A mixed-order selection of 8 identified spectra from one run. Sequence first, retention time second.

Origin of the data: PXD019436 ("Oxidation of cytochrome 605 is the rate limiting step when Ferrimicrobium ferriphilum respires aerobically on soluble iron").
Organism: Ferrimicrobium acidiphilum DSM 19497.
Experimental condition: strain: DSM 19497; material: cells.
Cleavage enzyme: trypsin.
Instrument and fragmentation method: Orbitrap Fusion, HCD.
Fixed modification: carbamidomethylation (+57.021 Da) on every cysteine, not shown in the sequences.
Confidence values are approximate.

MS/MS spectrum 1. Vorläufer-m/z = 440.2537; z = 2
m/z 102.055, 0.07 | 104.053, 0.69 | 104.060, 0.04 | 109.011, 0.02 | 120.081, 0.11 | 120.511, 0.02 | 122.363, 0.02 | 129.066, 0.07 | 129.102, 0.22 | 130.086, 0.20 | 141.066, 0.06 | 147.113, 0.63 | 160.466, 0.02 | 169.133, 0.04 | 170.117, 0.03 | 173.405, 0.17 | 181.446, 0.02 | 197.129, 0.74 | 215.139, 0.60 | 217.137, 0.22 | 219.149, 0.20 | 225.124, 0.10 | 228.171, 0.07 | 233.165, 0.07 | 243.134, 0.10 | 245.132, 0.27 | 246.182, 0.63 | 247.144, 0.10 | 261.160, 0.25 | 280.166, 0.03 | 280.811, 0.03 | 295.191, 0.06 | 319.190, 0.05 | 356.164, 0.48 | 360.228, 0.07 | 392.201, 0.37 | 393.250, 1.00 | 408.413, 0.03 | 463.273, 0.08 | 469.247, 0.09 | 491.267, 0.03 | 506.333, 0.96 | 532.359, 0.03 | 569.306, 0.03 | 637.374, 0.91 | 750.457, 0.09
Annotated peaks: 147.11 = y(1), 246.18 = y(2), 393.25 = y(3), 506.33 = y(4), 637.37 = y(5), 319.19 = y(5)^2, 750.46 = y(6), 243.13 = b(2), 129.10 = y(1)-18, 130.09 = y(1)-17, 228.17 = y(2)-18, 225.12 = b(2)-18, 356.16 = b(3)-18, 469.25 = b(4)-18, 102.06 = a(1), 215.14 = a(2), 217.14 = LM-28 internal, 219.15 = FV-28 internal, 233.17 = LF-28 internal, 245.13 = LM internal, 247.14 = FV internal, 261.16 = LF internal, 360.23 = LFV internal, 392.20 = MLF internal, 491.27 = MLFV internal, 104.05 = Imm-M, 120.08 = Imm-F
Peptide: ELMLFVK
Certainty: confident, 99%
Elution time: 34.3 minutes

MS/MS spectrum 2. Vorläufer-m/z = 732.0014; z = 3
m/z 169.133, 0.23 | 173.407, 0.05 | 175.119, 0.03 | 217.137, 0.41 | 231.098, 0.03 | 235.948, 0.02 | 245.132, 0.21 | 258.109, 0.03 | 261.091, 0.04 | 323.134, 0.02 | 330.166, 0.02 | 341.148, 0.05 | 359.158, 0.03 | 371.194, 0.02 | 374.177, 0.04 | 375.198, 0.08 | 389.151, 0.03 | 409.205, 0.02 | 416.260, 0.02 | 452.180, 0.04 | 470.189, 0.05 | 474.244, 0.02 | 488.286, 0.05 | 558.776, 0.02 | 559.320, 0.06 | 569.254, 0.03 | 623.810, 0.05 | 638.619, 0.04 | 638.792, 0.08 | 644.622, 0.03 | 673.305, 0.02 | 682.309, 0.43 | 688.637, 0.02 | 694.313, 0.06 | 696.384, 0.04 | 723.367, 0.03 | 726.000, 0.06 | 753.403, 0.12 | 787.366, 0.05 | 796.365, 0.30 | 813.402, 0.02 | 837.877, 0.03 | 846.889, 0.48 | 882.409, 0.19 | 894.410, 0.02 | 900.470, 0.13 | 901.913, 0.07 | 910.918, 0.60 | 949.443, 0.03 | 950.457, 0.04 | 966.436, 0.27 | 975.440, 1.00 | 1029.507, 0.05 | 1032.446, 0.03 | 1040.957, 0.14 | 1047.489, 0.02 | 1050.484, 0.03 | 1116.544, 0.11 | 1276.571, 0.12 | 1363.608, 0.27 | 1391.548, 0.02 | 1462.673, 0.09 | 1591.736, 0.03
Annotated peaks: 175.12 = y(1), 375.20 = y(3), 488.29 = y(4), 559.32 = y(5), 696.38 = y(6), 753.40 = y(7), 900.47 = y(8), 1029.51 = y(9), 1116.54 = y(10), 558.78 = y(10)^2, 1276.57 = y(11), 638.79 = y(11)^2, 1363.61 = y(12), 682.31 = y(12)^2, 1462.67 = y(13), 1591.74 = y(14), 796.37 = y(14)^2, 846.89 = y(15)^2, 882.41 = y(16)^2, 910.92 = y(17)^2, 975.44 = y(18)^2, 1040.96 = y(19)^2, 694.31 = y(19)^3, 245.13 = b(2), 374.18 = b(3), 673.31 = y(12)-18^2, 787.37 = y(14)-18^2, 837.88 = y(15)-18^2, 901.91 = y(17)-18^2, 966.44 = y(18)-18^2, 1032.45 = y(19)-17^2, 217.14 = a(2), 726.00 = p-18^3, 231.10 = TE internal, 258.11 = EGA internal, 261.09 = ME internal, 330.17 = TEV internal, 359.16 = EGAT internal, 389.15 = MEGA internal
Peptide: LMEGATEVSCSEFGHAIAER
Certainty: confident, 99%
Elution time: 30.3 minutes

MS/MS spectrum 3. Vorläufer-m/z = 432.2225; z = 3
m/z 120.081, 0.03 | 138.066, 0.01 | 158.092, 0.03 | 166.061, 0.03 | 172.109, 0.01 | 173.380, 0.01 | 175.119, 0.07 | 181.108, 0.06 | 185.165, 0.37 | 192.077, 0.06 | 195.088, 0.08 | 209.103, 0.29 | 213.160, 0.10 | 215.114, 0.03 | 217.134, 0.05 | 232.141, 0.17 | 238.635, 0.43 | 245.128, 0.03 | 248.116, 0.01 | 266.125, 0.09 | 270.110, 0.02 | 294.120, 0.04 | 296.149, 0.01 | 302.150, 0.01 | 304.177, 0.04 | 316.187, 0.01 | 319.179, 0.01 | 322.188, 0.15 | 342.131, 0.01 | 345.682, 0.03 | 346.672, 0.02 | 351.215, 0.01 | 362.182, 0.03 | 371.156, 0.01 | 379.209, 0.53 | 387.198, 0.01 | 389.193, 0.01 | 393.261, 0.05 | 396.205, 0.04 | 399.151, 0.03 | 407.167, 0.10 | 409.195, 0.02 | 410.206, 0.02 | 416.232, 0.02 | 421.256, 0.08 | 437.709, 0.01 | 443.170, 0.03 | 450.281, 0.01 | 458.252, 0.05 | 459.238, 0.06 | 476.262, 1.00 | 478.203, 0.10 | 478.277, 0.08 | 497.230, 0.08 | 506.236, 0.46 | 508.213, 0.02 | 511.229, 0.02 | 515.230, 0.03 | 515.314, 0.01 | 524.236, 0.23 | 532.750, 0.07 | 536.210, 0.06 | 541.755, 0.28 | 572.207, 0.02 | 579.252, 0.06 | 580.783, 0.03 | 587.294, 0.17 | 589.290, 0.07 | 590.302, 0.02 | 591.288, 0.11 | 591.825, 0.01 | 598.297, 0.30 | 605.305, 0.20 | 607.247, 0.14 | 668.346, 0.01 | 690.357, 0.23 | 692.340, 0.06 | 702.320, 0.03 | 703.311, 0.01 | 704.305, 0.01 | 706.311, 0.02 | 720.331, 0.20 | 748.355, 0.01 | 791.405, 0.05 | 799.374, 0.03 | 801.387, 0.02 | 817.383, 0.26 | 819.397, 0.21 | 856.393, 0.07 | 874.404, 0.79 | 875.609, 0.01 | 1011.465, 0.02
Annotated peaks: 175.12 = y(1), 232.14 = y(2), 379.21 = y(3), 476.26 = y(4), 238.64 = y(4)^2, 605.31 = y(5), 720.33 = y(6), 817.38 = y(7), 409.20 = y(7)^2, 874.40 = y(8), 437.71 = y(8)^2, 1011.47 = y(9), 506.24 = y(9)^2, 541.76 = y(10)^2, 598.30 = y(11)^2, 213.16 = b(2), 421.26 = b(4), 478.28 = b(5), 690.36 = b(7), 345.68 = b(7)^2, 819.40 = b(8), 410.21 = b(8)^2, 158.09 = y(1)-17, 215.11 = y(2)-17, 362.18 = y(3)-17, 458.25 = y(4)-18, 459.24 = y(4)-17, 587.29 = y(5)-18, 702.32 = y(6)-18, 703.31 = y(6)-17, 799.37 = y(7)-18, 856.39 = y(8)-18, 497.23 = y(9)-18^2, 532.75 = y(10)-18^2, 589.29 = y(11)-18^2, 801.39 = b(8)-18, 185.17 = a(2), 393.26 = a(4), 450.28 = a(5), 791.41 = a(8), 181.11 = AH-28 internal, 195.09 = HG internal, 209.10 = AH internal, 217.13 = PF-28 internal, 245.13 = PF internal, 266.13 = AHG internal, 270.11 = GPD internal, 302.15 = PFG internal, 322.19 = LAH internal, 342.13 = PDE internal, 399.15 = GPDE internal, 407.17 = HGPD internal, 120.08 = Imm-F
Peptide: VLAHGPDEPFGR
Certainty: confident, 99%
Elution time: 23.5 minutes

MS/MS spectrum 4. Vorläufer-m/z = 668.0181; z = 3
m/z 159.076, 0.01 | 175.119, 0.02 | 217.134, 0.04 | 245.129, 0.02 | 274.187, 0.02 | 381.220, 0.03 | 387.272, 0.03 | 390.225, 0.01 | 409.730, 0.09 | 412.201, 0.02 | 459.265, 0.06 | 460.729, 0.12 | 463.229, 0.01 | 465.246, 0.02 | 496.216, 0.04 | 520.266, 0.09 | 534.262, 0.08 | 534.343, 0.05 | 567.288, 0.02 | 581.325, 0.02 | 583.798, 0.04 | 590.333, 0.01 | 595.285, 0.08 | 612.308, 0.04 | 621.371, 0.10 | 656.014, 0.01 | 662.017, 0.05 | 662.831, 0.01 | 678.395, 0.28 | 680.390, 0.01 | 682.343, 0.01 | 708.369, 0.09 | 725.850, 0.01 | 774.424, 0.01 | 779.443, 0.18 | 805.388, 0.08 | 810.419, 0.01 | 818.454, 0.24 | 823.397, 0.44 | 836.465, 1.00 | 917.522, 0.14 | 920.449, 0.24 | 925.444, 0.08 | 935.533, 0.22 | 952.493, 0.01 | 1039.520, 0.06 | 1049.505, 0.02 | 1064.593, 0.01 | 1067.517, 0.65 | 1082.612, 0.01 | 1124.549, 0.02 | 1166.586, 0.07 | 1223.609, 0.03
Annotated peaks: 175.12 = y(1), 274.19 = y(2), 387.27 = y(3), 534.34 = y(4), 621.37 = y(5), 678.40 = y(6), 779.44 = y(7), 390.23 = y(7)^2, 836.47 = y(8), 935.53 = y(9), 590.33 = y(11)^2, 496.22 = b(5), 595.29 = b(6), 708.37 = b(7), 823.40 = b(8), 412.20 = b(8)^2, 920.45 = b(9), 460.73 = b(9)^2, 1067.52 = b(10), 534.26 = b(10)^2, 1166.59 = b(11), 583.80 = b(11)^2, 1223.61 = b(12), 612.31 = b(12)^2, 662.83 = b(13)^2, 381.22 = y(7)-18^2, 818.45 = y(8)-18, 409.73 = y(8)-18^2, 917.52 = y(9)-18, 459.27 = y(9)-18^2, 1064.59 = y(10)-18, 581.33 = y(11)-18^2, 805.39 = b(8)-18, 1049.51 = b(10)-18, 682.34 = b(14)-18^2, 725.85 = b(15)-18^2, 567.29 = a(6), 1039.52 = a(10), 662.02 = p-18^3, 159.08 = GT internal, 217.13 = PF-28 internal, 245.13 = PF internal, 465.25 = HVLD internal
Peptide: DSGVHVLDPFVGTGSFIVR
Certainty: confident, 99%
Elution time: 45.6 minutes

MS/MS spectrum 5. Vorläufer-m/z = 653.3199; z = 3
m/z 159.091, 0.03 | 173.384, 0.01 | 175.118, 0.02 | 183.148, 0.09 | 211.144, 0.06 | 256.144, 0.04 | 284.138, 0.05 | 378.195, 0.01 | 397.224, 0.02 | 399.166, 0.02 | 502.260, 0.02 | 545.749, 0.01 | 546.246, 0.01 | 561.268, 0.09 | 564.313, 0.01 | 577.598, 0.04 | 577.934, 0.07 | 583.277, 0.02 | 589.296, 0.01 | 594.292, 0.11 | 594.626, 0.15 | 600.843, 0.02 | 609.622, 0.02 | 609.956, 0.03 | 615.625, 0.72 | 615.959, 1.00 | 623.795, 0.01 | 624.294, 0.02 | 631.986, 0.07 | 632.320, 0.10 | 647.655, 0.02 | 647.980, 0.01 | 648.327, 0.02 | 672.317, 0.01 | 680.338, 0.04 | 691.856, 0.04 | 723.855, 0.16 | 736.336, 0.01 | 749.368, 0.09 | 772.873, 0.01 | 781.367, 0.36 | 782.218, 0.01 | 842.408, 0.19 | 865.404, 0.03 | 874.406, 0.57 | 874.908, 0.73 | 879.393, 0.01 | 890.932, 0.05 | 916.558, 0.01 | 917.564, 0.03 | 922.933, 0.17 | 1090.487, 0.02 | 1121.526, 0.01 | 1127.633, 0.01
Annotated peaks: 175.12 = y(1), 502.26 = y(4), 589.30 = y(5), 736.34 = y(6), 1090.49 = y(9), 545.75 = y(9)^2, 623.80 = y(10)^2, 680.34 = y(11)^2, 723.86 = y(12)^2, 781.37 = y(13)^2, 874.41 = y(14)^2, 583.28 = y(14)^3, 922.93 = y(15)^2, 615.63 = y(15)^3, 211.14 = b(2), 397.22 = b(3), 691.86 = y(12)-64^2, 749.37 = y(13)-64^2, 842.41 = y(14)-64^2, 865.40 = y(14)-18^2, 890.93 = y(15)-64^2, 183.15 = a(2), 631.99 = p-64^3, 399.17 = PWD internal, 159.09 = Imm-W, 546.25 = y(9)^2 isotope, 615.96 = y(15)^3 isotope, 632.32 = p-64^3 isotope, 874.91 = y(14)^2 isotope
Peptide: LPWDSLRPEQM(+15.99)SPTER
Certainty: confident, 99%
Elution time: 29.9 minutes

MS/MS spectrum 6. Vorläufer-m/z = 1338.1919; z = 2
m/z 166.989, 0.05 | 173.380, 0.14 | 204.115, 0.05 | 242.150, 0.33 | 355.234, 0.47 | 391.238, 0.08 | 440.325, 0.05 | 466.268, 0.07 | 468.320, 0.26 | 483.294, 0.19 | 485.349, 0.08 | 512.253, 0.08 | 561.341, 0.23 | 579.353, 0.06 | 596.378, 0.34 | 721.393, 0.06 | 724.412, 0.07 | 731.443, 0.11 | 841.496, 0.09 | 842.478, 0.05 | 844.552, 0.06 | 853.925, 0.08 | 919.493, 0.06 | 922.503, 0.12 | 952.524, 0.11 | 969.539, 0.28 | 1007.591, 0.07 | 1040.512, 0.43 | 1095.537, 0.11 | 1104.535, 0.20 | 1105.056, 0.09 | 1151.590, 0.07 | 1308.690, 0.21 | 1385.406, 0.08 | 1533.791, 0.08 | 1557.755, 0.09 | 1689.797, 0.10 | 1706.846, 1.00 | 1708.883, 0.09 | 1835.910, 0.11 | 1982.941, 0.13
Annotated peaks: 391.24 = y(3), 561.34 = y(5), 731.44 = y(7), 1007.59 = y(9), 1308.69 = y(12), 1706.85 = y(15), 853.93 = y(15)^2, 1835.91 = y(16), 1982.94 = y(17), 1040.51 = y(18)^2, 1104.54 = y(19)^2, 242.15 = b(2), 355.23 = b(3), 468.32 = b(4), 596.38 = b(5), 969.54 = b(8), 1689.80 = y(15)-17, 1095.54 = y(19)-18^2, 579.35 = b(5)-17, 952.52 = b(8)-17, 440.33 = a(4), 483.29 = QLLQ internal
Peptide: LQLLQPFEPWDGEDYLGLAVLMK
Certainty: confident, 99%
Elution time: 55.1 minutes

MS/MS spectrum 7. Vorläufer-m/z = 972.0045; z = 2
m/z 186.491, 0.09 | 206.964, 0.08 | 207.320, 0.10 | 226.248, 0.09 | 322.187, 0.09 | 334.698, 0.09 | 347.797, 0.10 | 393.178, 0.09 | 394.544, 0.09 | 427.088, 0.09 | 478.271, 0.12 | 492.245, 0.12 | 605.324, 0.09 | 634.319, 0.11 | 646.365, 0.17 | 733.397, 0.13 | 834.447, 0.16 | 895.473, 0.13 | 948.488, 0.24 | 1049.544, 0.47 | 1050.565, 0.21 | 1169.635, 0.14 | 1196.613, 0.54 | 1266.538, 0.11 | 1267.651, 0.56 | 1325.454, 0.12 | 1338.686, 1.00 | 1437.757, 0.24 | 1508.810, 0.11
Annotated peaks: 322.19 = y(2), 646.37 = y(6), 733.40 = y(7), 834.45 = y(8), 948.49 = y(9), 1049.54 = y(10), 1196.61 = y(11), 1267.65 = y(12), 634.32 = y(12)^2, 1338.69 = y(13), 1437.76 = y(14), 1508.81 = y(15), 605.32 = b(6), 393.18 = AYSA internal
Peptide: IAYSAVAAFTNTSPVGAFR
Certainty: confident, 99%
Elution time: 39.2 minutes

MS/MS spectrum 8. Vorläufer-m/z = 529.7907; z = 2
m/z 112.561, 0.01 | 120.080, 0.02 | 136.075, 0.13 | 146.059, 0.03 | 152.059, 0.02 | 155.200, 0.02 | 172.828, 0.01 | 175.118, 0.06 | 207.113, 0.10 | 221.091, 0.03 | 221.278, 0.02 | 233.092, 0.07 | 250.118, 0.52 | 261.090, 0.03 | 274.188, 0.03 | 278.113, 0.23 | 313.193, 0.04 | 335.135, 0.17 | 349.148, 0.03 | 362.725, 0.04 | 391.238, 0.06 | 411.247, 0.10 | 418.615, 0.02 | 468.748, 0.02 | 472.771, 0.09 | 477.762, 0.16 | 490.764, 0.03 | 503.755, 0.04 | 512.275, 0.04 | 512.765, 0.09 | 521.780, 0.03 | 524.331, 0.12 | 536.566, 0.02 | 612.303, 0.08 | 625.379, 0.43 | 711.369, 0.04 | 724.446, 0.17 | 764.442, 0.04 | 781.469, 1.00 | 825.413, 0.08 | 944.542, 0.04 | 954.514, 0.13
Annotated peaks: 175.12 = y(1), 274.19 = y(2), 411.25 = y(3), 524.33 = y(4), 625.38 = y(5), 313.19 = y(5)^2, 724.45 = y(6), 362.73 = y(6)^2, 781.47 = y(7), 391.24 = y(7)^2, 944.54 = y(8), 472.77 = y(8)^2, 278.11 = b(2), 335.14 = b(3), 764.44 = y(7)-17, 261.09 = b(2)-17, 250.12 = a(2), 221.09 = YG internal, 136.08 = Imm-Y
Peptide: NYGVTLHVR
Certainty: confident, 99%
Likely interfering peptide: SFNVSTNYK (2+), giving 349.15 = b(3), 612.30 = y(5), 711.37 = y(6), 825.41 = y(7)
Elution time: 23.3 minutes